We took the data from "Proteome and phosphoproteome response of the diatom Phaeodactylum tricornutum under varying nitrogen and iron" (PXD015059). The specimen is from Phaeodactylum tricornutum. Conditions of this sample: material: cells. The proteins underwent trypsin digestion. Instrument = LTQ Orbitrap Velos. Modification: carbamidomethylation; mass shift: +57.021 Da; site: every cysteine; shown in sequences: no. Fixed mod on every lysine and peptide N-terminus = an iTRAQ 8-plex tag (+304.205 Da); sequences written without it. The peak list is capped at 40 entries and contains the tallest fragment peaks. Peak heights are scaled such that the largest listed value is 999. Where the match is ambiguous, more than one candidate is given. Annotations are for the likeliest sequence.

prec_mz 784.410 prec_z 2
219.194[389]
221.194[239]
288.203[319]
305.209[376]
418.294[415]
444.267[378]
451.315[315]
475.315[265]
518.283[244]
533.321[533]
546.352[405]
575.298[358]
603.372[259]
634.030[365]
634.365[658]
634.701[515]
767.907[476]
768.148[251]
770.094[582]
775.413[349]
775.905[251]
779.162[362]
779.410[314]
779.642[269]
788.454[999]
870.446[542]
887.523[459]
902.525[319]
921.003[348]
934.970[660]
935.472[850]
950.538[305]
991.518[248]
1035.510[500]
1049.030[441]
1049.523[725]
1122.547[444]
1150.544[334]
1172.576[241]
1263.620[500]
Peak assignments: 288.203 = y2, 1035.510 = y9, 1150.544 = y10, 418.294 = b1, 533.321 = b2, 634.365 = a3, 775.413 = parent-H2O²⁺, 775.905 = parent-NH3²⁺
Sequence: IDEFEGTPSIR
Assignment confidence: probable
PTMs: only the fixed ones
Calculated mass: 1566.8196 Da
Explained intensity: 20%
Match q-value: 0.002
Organism: Phaeodactylum tricornutum